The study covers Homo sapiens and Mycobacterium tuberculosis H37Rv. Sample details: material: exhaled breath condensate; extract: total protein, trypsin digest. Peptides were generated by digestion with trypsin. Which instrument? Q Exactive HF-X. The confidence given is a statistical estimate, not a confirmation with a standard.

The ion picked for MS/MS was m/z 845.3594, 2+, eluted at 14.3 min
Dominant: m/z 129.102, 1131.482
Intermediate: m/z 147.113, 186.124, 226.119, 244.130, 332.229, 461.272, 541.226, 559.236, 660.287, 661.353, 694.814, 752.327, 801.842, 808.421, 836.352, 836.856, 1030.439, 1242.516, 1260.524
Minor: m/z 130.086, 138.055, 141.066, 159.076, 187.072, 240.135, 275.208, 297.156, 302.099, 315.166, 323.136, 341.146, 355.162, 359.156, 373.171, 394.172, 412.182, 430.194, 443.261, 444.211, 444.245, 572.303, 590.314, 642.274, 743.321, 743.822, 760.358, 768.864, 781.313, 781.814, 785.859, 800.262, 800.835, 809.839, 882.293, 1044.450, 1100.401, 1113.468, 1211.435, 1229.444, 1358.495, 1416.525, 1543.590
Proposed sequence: ADDKETC[Cysteinyl]FAEEGKK (confidence 0.90)
Monoisotopic mass: 1688.7022 Da
Precursor error: +1.2 ppm
Matched intensity: 88%
Bonds covered: 13 of 13
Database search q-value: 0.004
Source protein: Albumin (ALB, P02768)
Species: Homo sapiens
Measured neutral mass: 1688.704 Da
Residues the ladder does not order: none
Peak annotations:
147.11: y1
275.21: y2
332.23: y3
461.27: y4
590.31: y5
661.35: y6
808.42: y7
1030.44: y8
1131.48: y9
1260.52: y10
694.81: y11^2+
752.33: y12^2+
809.84: y13^2+
187.07: b2
302.10: b3
430.19: b4
559.24: b5
660.29: b6
882.29: b7
1100.40: b9
1229.44: b10
1358.50: b11
129.10: y1-18
130.09: y1-17
443.26: y4-18
444.25: y4-17
572.30: y5-18
1113.47: y9-18
1242.52: y10-18
743.32: y12-18^2+
800.84: y13-18^2+
412.18: b4-18
541.23: b5-18
642.27: b6-18
1211.44: b10-18
159.08: a2
836.35: precursor-18^2+
186.12: internal-GK
244.13: internal-DK
297.16: internal-EGK-18
315.17: internal-EGK
355.16: internal-DKE-18
359.16: internal-DDK
373.17: internal-DKE
444.21: internal-EEGK
743.82: y12-18^2+ isotope
836.86: precursor-18^2+ isotope